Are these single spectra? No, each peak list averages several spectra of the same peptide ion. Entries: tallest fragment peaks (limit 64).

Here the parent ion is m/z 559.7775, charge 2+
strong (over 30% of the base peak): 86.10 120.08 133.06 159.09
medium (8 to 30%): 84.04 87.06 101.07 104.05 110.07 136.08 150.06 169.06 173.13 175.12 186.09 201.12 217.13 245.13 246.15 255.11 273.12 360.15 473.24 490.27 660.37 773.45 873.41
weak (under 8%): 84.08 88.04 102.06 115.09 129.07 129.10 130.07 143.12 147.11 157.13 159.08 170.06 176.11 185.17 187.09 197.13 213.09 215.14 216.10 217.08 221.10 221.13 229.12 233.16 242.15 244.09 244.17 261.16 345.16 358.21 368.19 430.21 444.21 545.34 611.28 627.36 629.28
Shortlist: {"GQSLQDPFLN": "99%"}
Intensity explained: 68%; Source protein: RNA-binding protein Hfq (hfq, P0A6X3); Species: Escherichia coli
Explained peaks: 133.06 y1 +N, 246.15 y2 +L, 490.27 y4 +PF, 186.09 b2 +GQ, 273.12 b3 +S, 629.28 b6 +LQD, 873.41 b8 +PF, 229.12 y2-NH3, 473.24 y4-NH3, 169.06 b2-NH3, 255.11 b3-H2O, 368.19 b4-H2O, 611.28 b6-H2O, 173.13 internal SL-CO, 201.12 internal SL, 213.09 internal DP, 216.10 internal QS, 217.13 internal PF-CO, 233.16 internal FL-CO, 242.15 internal LQ, 244.09 internal QD, 245.13 internal PF, 261.16 internal FL, 358.21 internal PFL, 360.15 internal DPF, 444.21 internal SLQD, 84.04 immonium Q-NH3, 86.10 immonium L/I, 87.06 immonium N, 88.04 immonium D, 101.07 immonium Q, 120.08 immonium F, 187.09 b2 isotope

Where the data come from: Sample from Escherichia coli. Fragmentation mode: HCD.